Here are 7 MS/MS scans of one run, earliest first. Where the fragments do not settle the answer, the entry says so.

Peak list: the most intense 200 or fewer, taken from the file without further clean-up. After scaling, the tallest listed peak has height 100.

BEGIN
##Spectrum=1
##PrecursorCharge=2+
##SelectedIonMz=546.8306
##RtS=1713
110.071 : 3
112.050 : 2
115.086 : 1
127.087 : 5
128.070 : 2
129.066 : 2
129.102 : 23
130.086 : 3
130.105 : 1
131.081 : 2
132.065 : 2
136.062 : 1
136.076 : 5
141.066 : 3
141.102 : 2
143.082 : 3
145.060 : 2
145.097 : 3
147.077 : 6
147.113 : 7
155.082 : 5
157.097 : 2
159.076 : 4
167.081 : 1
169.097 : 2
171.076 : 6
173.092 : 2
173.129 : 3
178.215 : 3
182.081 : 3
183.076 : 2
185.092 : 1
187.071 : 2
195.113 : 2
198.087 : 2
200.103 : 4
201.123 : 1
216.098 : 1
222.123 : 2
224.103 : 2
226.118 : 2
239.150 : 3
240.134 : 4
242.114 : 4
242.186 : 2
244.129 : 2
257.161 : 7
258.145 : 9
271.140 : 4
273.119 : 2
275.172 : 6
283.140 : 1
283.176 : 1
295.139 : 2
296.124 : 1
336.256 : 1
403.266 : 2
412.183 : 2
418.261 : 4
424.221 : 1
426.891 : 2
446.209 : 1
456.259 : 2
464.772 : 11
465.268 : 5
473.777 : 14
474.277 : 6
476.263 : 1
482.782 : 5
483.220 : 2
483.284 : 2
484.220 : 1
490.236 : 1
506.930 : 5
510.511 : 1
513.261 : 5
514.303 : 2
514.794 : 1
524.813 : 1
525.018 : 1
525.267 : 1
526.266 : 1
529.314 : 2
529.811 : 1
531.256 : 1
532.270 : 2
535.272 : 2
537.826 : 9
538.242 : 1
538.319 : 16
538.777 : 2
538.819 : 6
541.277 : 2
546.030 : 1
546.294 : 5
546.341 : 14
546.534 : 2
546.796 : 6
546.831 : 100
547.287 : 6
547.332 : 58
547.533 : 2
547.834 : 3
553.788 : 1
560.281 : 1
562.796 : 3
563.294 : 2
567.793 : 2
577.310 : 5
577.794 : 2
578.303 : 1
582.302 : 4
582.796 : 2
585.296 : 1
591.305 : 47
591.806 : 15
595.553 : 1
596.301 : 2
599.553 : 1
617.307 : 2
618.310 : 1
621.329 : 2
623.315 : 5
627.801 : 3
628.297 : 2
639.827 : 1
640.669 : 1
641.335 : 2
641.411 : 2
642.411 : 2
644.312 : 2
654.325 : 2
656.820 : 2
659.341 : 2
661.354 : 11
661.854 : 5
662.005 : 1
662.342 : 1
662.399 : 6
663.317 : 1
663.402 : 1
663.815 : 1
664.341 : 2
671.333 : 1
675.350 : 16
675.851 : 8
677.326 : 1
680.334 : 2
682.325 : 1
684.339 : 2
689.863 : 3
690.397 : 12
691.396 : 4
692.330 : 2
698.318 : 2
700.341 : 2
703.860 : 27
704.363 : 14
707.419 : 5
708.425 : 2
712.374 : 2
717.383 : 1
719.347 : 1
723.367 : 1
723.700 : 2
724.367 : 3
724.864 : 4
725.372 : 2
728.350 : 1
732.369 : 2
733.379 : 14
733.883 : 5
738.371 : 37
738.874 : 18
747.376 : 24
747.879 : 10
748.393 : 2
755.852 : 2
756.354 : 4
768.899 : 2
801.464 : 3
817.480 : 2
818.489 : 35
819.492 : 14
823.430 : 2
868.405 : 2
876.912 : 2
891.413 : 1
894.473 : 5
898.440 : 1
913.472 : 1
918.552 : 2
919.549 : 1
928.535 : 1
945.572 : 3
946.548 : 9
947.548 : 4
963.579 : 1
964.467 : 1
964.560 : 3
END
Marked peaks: 147.113 is y1, 275.172 is y2, 403.266 is y3, 964.560 is y7, 482.782 is y7 2+, 242.186 is b2, 690.397 is b5, 818.489 is b6, 946.548 is b7, 473.777 is b7 2+, 129.102 is y1-H2O, 130.086 is y1-NH3, 257.161 is y2-H2O, 258.145 is y2-NH3, 801.464 is b6-NH3, 928.535 is b7-H2O, 464.772 is b7-H2O 2+, 465.268 is b7-NH3 2+, 662.399 is a5, 918.552 is a7, 537.826 is precursor-H2O 2+, 538.319 is precursor-NH3 2+, 546.831 is precursor 2+, 577.310 is ERYK internal, 136.076 is Y immonium, 130.105 is y1-H2O 13C, 474.277 is b7 2+ 13C, 483.284 is y7 2+ 13C, 538.819 is precursor-NH3 2+ 13C, 547.332 is precursor 2+ 13C, 547.834 is precursor 2+ 13C2, 663.402 is a5 13C, 691.396 is b5 13C, 819.492 is b6 13C, 919.549 is a7 13C, 947.548 is b7 13C
Peptide: KIERYKQK
Probability: 65%
Competing matches: RTAFTLKQK, 15%; another sequence or form, 20%
More than one sequence is compatible with the scan.

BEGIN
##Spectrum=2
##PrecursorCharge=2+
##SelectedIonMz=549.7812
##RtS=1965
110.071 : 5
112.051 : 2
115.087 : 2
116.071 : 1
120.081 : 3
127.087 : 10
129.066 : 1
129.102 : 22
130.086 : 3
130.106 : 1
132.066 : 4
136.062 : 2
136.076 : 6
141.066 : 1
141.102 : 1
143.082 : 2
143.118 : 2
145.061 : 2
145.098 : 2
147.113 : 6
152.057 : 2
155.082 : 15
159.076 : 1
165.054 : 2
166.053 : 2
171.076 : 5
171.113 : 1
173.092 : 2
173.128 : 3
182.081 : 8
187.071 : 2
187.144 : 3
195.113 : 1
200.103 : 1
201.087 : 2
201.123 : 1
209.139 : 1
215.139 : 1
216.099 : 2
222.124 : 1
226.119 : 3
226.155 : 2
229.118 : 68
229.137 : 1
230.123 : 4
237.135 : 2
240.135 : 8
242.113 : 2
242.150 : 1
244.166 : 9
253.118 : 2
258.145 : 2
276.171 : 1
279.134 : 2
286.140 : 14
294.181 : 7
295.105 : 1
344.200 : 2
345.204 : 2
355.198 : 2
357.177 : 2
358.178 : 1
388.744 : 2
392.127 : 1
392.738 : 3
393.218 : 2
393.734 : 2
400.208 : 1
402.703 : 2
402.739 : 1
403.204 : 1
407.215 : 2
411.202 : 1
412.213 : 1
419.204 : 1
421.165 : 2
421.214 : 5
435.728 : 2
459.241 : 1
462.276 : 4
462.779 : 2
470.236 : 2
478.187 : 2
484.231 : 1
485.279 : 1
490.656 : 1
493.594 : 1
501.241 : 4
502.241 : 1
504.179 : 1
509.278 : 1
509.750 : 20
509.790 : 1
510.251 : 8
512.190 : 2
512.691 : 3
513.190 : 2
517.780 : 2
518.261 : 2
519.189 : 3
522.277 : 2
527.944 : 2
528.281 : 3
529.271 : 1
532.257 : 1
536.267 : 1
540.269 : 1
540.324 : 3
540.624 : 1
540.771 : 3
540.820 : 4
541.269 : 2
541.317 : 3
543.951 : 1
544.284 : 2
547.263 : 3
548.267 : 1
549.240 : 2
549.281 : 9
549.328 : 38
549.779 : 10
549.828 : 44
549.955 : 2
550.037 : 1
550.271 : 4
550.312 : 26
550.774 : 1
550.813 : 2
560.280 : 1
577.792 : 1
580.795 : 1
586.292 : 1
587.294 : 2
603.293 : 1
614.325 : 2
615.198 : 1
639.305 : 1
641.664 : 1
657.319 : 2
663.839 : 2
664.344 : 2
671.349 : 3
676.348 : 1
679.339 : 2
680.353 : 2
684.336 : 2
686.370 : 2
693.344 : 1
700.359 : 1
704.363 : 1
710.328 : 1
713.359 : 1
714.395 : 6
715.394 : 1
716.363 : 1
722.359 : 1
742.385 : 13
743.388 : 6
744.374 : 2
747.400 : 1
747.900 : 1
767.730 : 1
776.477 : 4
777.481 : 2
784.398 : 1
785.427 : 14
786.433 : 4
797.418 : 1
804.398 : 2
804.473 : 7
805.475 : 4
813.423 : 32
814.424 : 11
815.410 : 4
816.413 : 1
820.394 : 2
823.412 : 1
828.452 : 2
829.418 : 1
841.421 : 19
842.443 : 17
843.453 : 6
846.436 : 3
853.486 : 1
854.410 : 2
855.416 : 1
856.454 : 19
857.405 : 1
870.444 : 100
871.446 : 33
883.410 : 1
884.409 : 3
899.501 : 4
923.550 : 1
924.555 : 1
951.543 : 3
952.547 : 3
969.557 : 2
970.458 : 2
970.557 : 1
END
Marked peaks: -
Peptide: no peptide assigned

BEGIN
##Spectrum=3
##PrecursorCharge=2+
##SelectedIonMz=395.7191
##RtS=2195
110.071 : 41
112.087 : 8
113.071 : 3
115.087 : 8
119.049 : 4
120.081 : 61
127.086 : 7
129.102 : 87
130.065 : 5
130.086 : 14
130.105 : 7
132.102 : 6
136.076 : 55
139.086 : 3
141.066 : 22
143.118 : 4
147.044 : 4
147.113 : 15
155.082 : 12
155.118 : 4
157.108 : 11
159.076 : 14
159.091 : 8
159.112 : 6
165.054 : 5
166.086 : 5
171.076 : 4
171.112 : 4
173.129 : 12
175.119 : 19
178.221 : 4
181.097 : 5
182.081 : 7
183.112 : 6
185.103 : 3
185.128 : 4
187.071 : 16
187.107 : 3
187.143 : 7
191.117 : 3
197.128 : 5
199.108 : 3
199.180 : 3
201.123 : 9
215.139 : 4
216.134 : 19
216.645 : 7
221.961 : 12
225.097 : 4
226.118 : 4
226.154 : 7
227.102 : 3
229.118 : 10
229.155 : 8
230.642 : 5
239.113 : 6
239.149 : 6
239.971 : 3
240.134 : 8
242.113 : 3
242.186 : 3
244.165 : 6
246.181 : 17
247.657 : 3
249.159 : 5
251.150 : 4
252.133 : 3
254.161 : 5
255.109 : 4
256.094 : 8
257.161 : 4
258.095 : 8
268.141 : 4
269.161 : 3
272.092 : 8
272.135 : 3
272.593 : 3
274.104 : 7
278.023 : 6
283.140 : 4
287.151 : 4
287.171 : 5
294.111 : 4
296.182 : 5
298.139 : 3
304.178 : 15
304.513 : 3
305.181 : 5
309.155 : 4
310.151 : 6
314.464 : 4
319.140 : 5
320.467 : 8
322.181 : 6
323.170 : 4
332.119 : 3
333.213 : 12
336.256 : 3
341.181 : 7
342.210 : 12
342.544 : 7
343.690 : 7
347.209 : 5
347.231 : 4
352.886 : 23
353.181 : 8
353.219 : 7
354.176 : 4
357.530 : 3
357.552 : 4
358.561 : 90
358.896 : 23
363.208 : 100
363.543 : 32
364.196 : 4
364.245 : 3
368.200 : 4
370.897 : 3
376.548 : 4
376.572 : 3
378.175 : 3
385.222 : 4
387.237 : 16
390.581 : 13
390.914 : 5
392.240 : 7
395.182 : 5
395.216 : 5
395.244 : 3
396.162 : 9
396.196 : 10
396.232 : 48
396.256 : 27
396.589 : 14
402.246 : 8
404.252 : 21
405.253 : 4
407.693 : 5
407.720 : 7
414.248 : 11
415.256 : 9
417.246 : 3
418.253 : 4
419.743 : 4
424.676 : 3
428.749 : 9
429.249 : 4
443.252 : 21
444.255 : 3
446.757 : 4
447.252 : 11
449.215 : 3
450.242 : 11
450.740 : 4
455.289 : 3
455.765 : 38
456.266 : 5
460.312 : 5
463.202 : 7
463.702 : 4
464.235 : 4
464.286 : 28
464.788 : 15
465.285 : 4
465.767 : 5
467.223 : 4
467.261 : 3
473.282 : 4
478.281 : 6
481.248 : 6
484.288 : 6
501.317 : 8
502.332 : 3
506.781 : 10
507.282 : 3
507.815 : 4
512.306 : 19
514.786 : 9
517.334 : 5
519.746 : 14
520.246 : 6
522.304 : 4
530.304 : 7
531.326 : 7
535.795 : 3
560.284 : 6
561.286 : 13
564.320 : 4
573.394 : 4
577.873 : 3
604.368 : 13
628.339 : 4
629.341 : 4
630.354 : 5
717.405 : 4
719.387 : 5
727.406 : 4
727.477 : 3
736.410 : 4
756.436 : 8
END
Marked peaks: 246.181 is y2, 333.213 is y3, 404.252 is y4, 517.334 is y5, 604.368 is y6, 719.387 is y7, 187.071 is b2, 274.104 is b3, 229.155 is y2-NH3, 256.094 is b3-H2O, 159.076 is a2, 405.253 is y4 13C
Peptide: ADSLASKV
Probability: 90%

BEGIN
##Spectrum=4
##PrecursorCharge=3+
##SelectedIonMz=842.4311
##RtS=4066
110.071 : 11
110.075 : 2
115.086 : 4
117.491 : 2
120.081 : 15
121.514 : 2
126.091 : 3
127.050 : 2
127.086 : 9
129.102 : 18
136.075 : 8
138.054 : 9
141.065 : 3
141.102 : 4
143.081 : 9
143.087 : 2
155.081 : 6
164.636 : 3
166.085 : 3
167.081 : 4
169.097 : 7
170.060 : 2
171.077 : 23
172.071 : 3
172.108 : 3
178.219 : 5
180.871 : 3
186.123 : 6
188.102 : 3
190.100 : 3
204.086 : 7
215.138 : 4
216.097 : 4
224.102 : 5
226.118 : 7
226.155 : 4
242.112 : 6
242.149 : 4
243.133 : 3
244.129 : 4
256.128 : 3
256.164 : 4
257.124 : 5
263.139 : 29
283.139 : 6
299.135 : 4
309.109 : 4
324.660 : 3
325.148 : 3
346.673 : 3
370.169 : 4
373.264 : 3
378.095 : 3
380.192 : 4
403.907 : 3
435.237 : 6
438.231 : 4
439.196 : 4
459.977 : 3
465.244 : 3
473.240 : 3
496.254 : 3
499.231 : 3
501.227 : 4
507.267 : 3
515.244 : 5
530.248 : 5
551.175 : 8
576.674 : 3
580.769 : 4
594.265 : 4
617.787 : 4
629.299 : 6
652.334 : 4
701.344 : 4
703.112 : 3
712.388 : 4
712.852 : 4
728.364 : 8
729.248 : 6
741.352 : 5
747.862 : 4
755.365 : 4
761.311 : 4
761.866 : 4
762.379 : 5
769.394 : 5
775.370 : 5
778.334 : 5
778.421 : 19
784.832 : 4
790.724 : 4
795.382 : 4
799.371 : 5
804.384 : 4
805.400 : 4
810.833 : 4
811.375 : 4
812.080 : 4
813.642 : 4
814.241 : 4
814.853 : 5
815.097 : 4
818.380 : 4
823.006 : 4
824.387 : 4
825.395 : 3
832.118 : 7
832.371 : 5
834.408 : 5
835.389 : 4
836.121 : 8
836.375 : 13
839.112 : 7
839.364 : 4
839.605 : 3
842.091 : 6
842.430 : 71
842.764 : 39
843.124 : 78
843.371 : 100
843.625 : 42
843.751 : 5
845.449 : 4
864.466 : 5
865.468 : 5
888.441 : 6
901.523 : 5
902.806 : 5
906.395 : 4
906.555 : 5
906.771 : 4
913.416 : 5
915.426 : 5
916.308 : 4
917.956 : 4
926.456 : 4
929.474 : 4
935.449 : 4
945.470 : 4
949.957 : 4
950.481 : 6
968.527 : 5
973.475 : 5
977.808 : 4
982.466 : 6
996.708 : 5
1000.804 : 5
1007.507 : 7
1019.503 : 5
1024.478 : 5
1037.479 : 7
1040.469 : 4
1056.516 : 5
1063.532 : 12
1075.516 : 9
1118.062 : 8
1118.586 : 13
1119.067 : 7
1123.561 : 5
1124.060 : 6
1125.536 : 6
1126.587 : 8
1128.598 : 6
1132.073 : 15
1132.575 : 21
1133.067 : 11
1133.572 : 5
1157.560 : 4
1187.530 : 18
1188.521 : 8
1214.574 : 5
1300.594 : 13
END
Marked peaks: 166.085 is y1, 263.139 is y2, 769.394 is y7, 968.527 is y9, 1126.587 is y11, 629.299 is b6, 728.364 is b7, 1187.530 is b11, 594.265 is b11 2+, 1300.594 is b12, 1063.532 is b21 2+, 1132.073 is b22 2+, 1040.469 is b10-H2O, 1123.561 is b22-NH3 2+, 842.430 is precursor 3+, 257.124 is AAN internal, 110.071 is H immonium, 120.081 is F immonium, 842.764 is precursor 3+ 13C, 1124.060 is b22-NH3 2+ 13C, 1132.575 is b22 2+ 13C, 1133.067 is b22 2+ 13C2, 1133.572 is b22 2+ 13C3
Peptide: GDNSRVVSQDEIVSAAKAANIHPF
Probability: 90%

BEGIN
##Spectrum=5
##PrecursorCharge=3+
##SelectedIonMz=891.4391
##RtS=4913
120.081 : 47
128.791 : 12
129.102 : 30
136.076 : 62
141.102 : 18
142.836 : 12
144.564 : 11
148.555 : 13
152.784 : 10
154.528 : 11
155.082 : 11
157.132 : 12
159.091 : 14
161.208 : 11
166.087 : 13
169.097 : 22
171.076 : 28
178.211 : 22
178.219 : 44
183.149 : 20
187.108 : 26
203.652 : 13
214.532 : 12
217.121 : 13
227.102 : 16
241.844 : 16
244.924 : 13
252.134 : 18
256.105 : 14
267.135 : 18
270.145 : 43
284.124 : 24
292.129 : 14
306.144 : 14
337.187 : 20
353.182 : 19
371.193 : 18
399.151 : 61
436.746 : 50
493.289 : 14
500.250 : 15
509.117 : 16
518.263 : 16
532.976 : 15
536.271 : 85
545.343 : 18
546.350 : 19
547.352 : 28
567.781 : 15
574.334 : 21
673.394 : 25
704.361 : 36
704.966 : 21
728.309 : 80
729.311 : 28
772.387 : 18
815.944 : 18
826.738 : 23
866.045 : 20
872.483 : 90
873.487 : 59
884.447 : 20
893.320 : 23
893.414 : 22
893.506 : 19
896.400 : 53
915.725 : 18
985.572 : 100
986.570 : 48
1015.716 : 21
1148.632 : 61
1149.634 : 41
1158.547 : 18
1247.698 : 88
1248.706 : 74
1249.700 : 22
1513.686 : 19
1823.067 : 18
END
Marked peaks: -
Peptide: none found

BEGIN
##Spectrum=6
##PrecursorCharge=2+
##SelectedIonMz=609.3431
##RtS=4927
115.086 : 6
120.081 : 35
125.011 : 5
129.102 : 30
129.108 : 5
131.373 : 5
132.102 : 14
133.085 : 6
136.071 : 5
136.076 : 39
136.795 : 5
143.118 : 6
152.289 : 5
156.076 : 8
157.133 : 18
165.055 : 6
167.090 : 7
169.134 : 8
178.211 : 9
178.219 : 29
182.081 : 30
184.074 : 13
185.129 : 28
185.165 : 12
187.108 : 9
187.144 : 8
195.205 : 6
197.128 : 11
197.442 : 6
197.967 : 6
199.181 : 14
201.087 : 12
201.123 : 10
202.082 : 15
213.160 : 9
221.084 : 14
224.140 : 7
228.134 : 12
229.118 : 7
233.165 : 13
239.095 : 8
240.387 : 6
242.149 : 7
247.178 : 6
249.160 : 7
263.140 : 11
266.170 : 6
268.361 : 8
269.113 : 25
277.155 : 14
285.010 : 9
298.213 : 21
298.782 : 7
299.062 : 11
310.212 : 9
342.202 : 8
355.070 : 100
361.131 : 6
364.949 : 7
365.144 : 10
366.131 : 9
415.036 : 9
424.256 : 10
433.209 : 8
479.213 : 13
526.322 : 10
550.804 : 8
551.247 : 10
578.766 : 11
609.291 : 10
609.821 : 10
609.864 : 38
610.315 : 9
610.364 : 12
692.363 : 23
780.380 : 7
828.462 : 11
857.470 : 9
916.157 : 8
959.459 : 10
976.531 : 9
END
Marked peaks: 182.081 is y1, 269.113 is y2, 692.363 is y6, 185.129 is b2, 298.213 is b3, 526.322 is b5, 365.144 is y3-H2O, 366.131 is y3-NH3, 479.213 is y4-NH3, 157.133 is a2, 310.212 is PVI internal, 342.202 is LVE internal, 424.256 is PVIN internal, 136.076 is Y immonium
Peptide: ALLVEPVINSY
Probability: 90%

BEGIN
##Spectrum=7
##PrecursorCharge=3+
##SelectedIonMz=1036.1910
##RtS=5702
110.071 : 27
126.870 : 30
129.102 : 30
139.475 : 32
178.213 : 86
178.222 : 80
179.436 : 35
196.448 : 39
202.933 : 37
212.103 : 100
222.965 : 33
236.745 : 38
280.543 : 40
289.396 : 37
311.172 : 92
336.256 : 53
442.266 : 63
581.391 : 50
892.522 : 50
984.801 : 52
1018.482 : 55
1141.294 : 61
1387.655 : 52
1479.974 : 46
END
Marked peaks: -
Peptide: no confident match

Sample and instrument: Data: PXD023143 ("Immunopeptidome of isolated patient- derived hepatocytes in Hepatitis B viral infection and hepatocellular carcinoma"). The biological source of the sample is Homo sapiens. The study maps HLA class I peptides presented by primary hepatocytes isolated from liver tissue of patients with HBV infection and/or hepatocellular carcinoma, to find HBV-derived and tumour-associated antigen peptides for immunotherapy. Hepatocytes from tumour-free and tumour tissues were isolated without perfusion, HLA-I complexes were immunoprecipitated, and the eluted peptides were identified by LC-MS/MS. Conditions of this sample: extract: HLA-I bound peptides (immunoprecipitation). No protease digestion was performed before the peptides were measured. The fragmentation method was HCD, and the measurements were made on Orbitrap Fusion Lumos.